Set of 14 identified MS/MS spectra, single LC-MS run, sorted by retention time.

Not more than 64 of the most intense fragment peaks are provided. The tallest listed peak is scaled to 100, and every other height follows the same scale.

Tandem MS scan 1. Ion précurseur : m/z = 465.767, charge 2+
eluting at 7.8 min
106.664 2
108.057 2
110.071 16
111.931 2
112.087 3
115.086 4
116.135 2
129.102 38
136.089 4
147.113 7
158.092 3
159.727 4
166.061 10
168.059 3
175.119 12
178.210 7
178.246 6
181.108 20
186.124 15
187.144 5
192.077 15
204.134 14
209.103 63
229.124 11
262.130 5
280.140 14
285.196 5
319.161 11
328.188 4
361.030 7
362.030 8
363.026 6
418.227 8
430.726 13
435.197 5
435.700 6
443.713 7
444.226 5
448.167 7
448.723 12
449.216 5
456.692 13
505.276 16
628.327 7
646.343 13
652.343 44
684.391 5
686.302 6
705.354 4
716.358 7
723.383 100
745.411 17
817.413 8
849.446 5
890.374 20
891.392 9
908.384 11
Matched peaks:
* 147.113 = y1+
* 204.134 = y2+
* 319.161 = y3+
* 418.227 = y4+
* 646.343 = y6+
* 745.411 = y7+
* 186.124 = b2+
* 285.196 = b3+
* 129.102 = y1-H2O+
* 628.327 = y6-H2O+
Call: GKVEVVDGK
P(correct): 0.90
Calculated mass: 929.5182 Da
Order not fixed by the main ion series: G1-K2, E4-V5

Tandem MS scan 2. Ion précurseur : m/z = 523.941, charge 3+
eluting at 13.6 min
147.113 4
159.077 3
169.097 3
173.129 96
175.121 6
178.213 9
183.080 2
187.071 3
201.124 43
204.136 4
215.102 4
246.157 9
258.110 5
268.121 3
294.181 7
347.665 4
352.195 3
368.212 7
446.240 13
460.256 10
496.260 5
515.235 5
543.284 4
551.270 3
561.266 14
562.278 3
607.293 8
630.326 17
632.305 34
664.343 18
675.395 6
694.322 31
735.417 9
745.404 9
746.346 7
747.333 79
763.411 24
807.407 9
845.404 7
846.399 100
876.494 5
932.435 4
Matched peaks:
* 147.113 = y1+
* 204.136 = y2+
* 460.256 = y5+
* 607.293 = y6+
* 694.322 = y7+
* 347.665 = y7++
* 807.407 = y8+
* 352.195 = b3+
* 664.343 = b7+
* 763.411 = b8+
* 876.494 = b9+
* 630.326 = y7-CH4SO+
* 745.404 = b8-H2O+
* 735.417 = a8+
Call: LTHTGPGVLSM(+15.99)ANAGK
P(correct): 0.99
Calculated mass: 1568.7981 Da
Order not fixed by the main ion series: L1-H3, T4-G7, A12-A14

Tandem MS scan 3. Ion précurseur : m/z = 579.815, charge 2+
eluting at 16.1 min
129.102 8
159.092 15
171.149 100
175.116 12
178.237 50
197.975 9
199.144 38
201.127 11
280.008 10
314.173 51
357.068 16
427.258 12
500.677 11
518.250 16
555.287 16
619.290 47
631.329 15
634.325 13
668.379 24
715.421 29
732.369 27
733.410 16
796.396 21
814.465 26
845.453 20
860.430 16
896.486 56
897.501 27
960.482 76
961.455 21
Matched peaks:
* 619.290 = y5+
* 732.369 = y6+
* 845.453 = y7+
* 960.482 = y8+
* 199.144 = b2+
* 314.173 = b3+
* 427.258 = b4+
* 129.102 = y1-H2O+
* 555.287 = y5-CH4SO+
* 896.486 = y8-CH4SO+
* 171.149 = a2+
Call: VVDLITHM(+15.99)SK
P(correct): 0.90
Calculated mass: 1157.6114 Da
Order not fixed by the main ion series: T6-K10

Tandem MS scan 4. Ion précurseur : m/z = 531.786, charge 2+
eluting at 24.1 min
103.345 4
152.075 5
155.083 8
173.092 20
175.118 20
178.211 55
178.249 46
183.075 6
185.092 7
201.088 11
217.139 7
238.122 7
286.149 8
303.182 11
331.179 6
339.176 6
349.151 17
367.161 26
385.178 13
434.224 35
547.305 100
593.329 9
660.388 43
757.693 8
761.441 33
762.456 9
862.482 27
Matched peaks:
* 175.118 = y1+
* 303.182 = y2+
* 434.224 = y3+
* 547.305 = y4+
* 660.388 = y5+
* 761.441 = y6+
* 862.482 = y7+
* 201.088 = b2+
* 286.149 = y2-NH3+
* 183.075 = b2-H2O+
* 385.178 = b4-H2O+
* 173.092 = a2+
Call: EATTILMQR
P(correct): 0.99
Calculated mass: 1061.5539 Da
Order not fixed by the main ion series: E1-A2

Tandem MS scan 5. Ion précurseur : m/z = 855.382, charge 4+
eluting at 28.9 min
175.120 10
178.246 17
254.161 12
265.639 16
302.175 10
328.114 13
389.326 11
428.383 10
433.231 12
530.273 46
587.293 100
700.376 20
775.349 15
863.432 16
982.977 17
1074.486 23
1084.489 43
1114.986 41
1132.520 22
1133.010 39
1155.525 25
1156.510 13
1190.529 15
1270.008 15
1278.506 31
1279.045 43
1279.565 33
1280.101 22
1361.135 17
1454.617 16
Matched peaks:
* 175.120 = y1+
* 530.273 = y5+
* 265.639 = y5++
* 587.293 = y6+
* 700.376 = y7+
* 863.432 = y8+
* 1190.529 = y11+
* 254.161 = b2+
* 1084.489 = b9+
* 1155.525 = b10+
* 1454.617 = b13+
* 1114.986 = b19++
* 1270.008 = b22-NH3++
* 328.114 = internal DPD
Call: RPWQGSQEDAPSDNRPEYDPDDYLGPGNSR
P(correct): 0.90
Calculated mass: 3417.4883 Da
Order not fixed by the main ion series: R1-P2, W3-D9, P11-D13, N14-D19, P20-D22, P26-S29

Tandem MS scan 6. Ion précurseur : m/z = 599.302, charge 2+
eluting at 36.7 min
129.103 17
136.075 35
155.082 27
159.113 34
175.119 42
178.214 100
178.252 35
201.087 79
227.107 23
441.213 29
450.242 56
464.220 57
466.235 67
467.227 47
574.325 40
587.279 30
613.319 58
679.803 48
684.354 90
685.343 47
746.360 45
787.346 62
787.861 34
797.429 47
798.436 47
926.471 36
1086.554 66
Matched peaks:
* 175.119 = y1+
* 450.242 = y4+
* 613.319 = y5+
* 684.354 = y6+
* 797.429 = y7+
* 926.471 = y8+
* 201.087 = b2+
* 136.075 = imm(Y)
* 798.436 = y7+ M+1
Call: EAAELAYFGAR
P(correct): 0.99
Calculated mass: 1196.5826 Da
Order not fixed by the main ion series: E1-A2, F8-A10

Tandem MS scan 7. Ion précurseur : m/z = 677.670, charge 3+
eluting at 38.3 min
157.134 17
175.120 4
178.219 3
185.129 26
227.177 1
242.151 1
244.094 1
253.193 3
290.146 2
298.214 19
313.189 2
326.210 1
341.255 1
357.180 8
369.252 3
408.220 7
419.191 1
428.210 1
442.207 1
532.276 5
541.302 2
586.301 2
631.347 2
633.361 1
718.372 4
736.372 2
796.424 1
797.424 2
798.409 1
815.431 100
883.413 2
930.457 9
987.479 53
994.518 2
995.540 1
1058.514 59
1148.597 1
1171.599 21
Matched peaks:
* 633.361 = y7+
* 796.424 = y8+
* 994.518 = y10+
* 1148.597 = y12+
* 736.372 = b6+
* 883.413 = b7+
* 718.372 = b6-H2O+
Call: FPYVTQM(+15.99)PGPTYASSAIGK
P(correct): 0.90
Calculated mass: 2029.9819 Da
Order not fixed by the main ion series: F1-Q6, P8-G9, P10-T11, A13-K19

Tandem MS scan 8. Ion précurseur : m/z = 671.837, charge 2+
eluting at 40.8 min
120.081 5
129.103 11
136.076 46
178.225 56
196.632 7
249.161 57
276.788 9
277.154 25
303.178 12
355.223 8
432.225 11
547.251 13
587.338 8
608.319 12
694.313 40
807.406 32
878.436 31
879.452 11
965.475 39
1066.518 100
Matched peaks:
* 303.178 = y2+
* 432.225 = y3+
* 547.251 = y4+
* 694.313 = y5+
* 807.406 = y6+
* 878.436 = y7+
* 965.475 = y8+
* 1066.518 = y9+
* 277.154 = b2+
* 249.161 = a2+
* 120.081 = imm(F)
* 136.076 = imm(Y)
Call: YLTSALFDEQR
P(correct): 0.99
Calculated mass: 1341.6565 Da
Order not fixed by the main ion series: Y1-L2, Q10-R11

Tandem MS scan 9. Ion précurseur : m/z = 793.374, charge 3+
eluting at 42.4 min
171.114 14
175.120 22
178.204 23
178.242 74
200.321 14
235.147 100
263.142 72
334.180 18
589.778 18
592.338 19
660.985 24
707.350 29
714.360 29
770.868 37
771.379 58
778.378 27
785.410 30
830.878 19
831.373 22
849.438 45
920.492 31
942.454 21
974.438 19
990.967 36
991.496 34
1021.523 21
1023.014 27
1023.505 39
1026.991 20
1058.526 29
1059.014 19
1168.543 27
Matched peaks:
* 175.120 = y1+
* 592.338 = y5+
* 707.350 = y6+
* 778.378 = y7+
* 849.438 = y8+
* 1021.523 = y10+
* 1168.543 = y11+
* 830.878 = y15++
* 974.438 = y18++
* 263.142 = b2+
* 334.180 = b3+
* 942.454 = y18-CH4SO++
* 235.147 = a2+
* 831.373 = y15++ M+1
Call: YVAPTSVEEAYM(+15.99)TAAADAAM(+15.99)KR
P(correct): 0.90
Calculated mass: 2377.0930 Da
Order not fixed by the main ion series: Y1-V2, T5-V7, E8-Y11, T13-A14, A18-K21

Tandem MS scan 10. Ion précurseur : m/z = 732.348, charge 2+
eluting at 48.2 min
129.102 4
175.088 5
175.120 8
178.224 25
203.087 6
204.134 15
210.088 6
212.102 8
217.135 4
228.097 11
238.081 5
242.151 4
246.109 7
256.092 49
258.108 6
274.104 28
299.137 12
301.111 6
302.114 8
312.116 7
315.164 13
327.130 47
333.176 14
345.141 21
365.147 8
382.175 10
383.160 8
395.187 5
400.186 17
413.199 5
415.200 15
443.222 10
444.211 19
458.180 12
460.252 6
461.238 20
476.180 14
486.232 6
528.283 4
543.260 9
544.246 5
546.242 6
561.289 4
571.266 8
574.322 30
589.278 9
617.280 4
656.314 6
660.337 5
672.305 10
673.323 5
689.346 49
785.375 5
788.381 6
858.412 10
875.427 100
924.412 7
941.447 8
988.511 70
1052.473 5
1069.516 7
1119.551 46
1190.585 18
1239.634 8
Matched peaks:
* 204.134 = y2+
* 333.176 = y3+
* 461.238 = y4+
* 574.322 = y5+
* 689.346 = y6+
* 875.427 = y7+
* 988.511 = y8+
* 1119.551 = y9+
* 1190.585 = y10+
* 274.104 = b3+
* 345.141 = b4+
* 476.180 = b5+
* 129.102 = y1-H2O+
* 315.164 = y3-H2O+
* 443.222 = y4-H2O+
* 444.211 = y4-NH3+
* 256.092 = b3-H2O+
* 327.130 = b4-H2O+
* 246.109 = a3+
* 175.088 = internal AM-CO
* 203.087 = internal AM
* 242.151 = internal LQ
* 258.108 = internal QE
* 302.114 = internal WD
* 415.200 = internal LWD
* 528.283 = internal LWDL
* 543.260 = internal WDLQ
* 546.242 = internal MLWD
Call: DGTAMLWDLQEGK
P(correct): 0.99
Calculated mass: 1462.6762 Da
Order not fixed by the main ion series: D1-T3, G12-K13

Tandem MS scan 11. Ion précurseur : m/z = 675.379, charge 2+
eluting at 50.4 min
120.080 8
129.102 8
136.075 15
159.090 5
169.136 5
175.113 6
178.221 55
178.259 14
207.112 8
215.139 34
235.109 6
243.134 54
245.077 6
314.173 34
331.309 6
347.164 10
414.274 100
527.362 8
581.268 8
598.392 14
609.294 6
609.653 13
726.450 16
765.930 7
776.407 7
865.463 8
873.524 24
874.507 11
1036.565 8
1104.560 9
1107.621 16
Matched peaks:
* 414.274 = y4+
* 527.362 = y5+
* 598.392 = y6+
* 726.450 = y7+
* 873.524 = y8+
* 1036.565 = y9+
* 1107.621 = y10+
* 243.134 = b2+
* 314.173 = b3+
* 129.102 = y1-H2O+
* 215.139 = a2+
* 207.112 = internal AY-CO
* 235.109 = internal AY
* 120.080 = imm(F)
* 136.075 = imm(Y)
Call: LEAYFQAIPGLK
P(correct): 0.99
Calculated mass: 1348.7391 Da
Order not fixed by the main ion series: L1-E2, P9-K12

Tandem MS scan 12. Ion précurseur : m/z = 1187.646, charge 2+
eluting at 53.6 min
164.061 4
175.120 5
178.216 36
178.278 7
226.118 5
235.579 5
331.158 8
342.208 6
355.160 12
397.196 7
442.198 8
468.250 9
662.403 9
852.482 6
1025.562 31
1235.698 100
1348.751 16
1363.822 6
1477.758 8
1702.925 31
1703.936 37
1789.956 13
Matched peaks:
* 175.120 = y1+
* 662.403 = y5+
* 1025.562 = y8+
* 1235.698 = y10+
* 1348.751 = y11+
* 1702.925 = y14+
* 1789.956 = y15+
* 342.208 = b3+
* 468.250 = b5-H2O+
* 226.118 = internal PQ
* 355.160 = internal PQE
* 442.198 = internal SPQE
* 1703.936 = y14+ M+1
Call: LLDSGVSPQEIPLPHEFLINR
P(correct): 0.90
Calculated mass: 2373.2692 Da
Order not fixed by the main ion series: L1-D3, S4-V6, P8-E10, P12-L13, P14-E16, F17-N20

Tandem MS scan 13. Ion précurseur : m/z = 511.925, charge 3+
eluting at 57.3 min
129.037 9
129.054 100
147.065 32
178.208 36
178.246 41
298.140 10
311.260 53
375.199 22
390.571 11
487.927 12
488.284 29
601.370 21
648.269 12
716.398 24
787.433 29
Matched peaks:
* 375.199 = y3+
* 488.284 = y4+
* 601.370 = y5+
* 716.398 = y6+
* 787.433 = y7+
* 648.269 = b6+
Call: ANFADEVADILNNK
P(correct): 0.90
Calculated mass: 1532.7471 Da
Order not fixed by the main ion series: A1-E6, N12-K14

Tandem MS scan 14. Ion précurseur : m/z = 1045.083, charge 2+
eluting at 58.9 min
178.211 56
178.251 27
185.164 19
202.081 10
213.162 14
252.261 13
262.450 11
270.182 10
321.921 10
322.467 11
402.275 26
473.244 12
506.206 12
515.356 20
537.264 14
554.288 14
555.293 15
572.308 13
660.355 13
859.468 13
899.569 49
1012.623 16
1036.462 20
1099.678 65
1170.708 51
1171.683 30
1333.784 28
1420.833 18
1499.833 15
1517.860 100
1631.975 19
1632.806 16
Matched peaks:
* 402.275 = y4+
* 515.356 = y5+
* 899.569 = y9+
* 1099.678 = y11+
* 1170.708 = y12+
* 1333.784 = y13+
* 1420.833 = y14+
* 1517.860 = y15+
* 213.162 = b2+
* 270.182 = b3+
* 572.308 = b6+
* 1499.833 = y15-H2O+
* 554.288 = b6-H2O+
* 185.164 = a2+
Call: VLGTSNPSYASIGDVIIGVVK
P(correct): 0.99
Calculated mass: 2088.1467 Da
Order not fixed by the main ion series: V1-L2, T4-N6, S11-I12, G13-I16, G18-K21

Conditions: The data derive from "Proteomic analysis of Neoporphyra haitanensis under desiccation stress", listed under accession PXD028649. Sample: Pyropia haitanensis. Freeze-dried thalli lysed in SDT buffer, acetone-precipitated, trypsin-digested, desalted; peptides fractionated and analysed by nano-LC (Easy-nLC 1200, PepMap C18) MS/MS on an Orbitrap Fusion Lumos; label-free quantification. Sample conditions: material: thalli; treatment: hydrated (control). Protease for the digest: trypsin. Spectra were acquired by HCD fragmentation; the instrument was Orbitrap Fusion Lumos.